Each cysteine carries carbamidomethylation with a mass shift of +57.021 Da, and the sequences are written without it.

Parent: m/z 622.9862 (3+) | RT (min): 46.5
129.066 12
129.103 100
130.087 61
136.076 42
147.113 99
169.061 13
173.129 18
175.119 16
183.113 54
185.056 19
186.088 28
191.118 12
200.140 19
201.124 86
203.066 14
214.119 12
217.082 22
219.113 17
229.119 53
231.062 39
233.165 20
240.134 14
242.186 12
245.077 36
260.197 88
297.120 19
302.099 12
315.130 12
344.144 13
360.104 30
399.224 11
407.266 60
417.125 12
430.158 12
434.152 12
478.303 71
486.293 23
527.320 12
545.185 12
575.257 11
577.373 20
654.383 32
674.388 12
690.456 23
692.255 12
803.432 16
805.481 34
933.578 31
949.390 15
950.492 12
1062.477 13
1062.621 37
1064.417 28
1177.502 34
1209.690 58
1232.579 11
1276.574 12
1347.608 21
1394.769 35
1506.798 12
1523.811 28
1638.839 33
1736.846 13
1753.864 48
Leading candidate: IDDEGQFEKDLVAFLK
Reliability: 99%
PTMs: none
Theoretical neutral mass: 1865.9411 Da
Mass error: -2.3 ppm
Bonds covered: 14 of 15
Taxon: Plasmodium falciparum
Neutral mass: 1865.937 Da
Order taken from the database: G5-Q6
Labelled peaks: 129.103 y1-H2O+, 130.087 y1-NH3+, 147.113 y1+, 186.088 internal-GQ, 191.118 internal-AF-CO, 201.124 a2+, 203.066 internal-DD-CO, 217.082 internal-DE-CO, 219.113 internal-AF, 229.119 b2+, 231.062 internal-DD, 242.186 y2-H2O+, 245.077 internal-DE, 260.197 y2+, 297.120 internal-EGQ-H2O, 302.099 internal-DEG, 315.130 internal-EGQ, 344.144 b3+, 360.104 internal-DDE, 399.224 internal-DLVA, 407.266 y3+, 417.125 internal-DDEG, 430.158 internal-DEGQ, 478.303 y4+, 577.373 y5+, 690.456 y6+, 805.481 y7+, 933.578 y8+, 1062.477 b9+, 1062.621 y9+, 1177.502 b10+, 1209.690 y10+, 1394.769 y12+, 1506.798 y13-NH3+, 1523.811 y13+, 1638.839 y14+, 1736.846 y15-NH3+, 1753.864 y15+

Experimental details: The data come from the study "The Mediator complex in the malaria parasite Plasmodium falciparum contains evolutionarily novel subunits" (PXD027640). The sample analysed here came from Plasmodium falciparum 3D7. Sample details: strain: 3D7; genotype: PfMed31 HA-tagged; treatment: bait: PfMed31-HA. Enzymatic digestion was performed using trypsin. Analysis was carried out on Q Exactive.